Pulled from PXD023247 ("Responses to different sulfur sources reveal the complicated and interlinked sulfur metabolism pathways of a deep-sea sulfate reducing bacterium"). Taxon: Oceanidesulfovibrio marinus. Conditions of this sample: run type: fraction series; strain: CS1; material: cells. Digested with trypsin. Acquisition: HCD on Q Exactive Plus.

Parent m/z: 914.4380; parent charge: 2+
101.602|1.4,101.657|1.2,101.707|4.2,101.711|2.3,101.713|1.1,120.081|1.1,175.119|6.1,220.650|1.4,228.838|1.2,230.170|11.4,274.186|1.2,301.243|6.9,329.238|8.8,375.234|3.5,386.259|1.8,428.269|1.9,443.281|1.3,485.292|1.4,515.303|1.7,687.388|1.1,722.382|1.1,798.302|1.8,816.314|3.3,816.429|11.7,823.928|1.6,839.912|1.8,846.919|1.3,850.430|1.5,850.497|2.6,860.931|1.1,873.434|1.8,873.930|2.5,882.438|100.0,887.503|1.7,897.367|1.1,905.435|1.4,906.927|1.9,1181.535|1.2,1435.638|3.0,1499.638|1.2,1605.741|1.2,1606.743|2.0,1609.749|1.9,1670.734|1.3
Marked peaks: 175.119 [y1]; 274.186 [y2]; 375.234 [y3]; 722.382 [y6]; 1181.535 [y11]; 1499.638 [y15]; 329.238 [b1]; 386.259 [b2]; 443.281 [b3]; 1435.638 [b13-H2O]; 301.243 [a1]; 882.438 [precursor-CH4SO(2+)]; 905.435 [precursor-H2O(2+)]; 120.081 [F immonium]; 230.170 [intact tag]
Sequence: [TMT6plex]-VGGGM[Oxidation]GNC[Carbamidomethyl]GAAFETVR
Conf.: very high
Other candidates: -
Calculated mass: 1826.8606 Da
Error: +0.4 ppm
Share of listed intensity explained: 71%
Taxon: Oceanidesulfovibrio marinus
Observed mass: 1826.861 Da
Peptide ends: one end was not made by the enzyme
Stretches of unproven order: G4-M5, G6-A10, A11-E13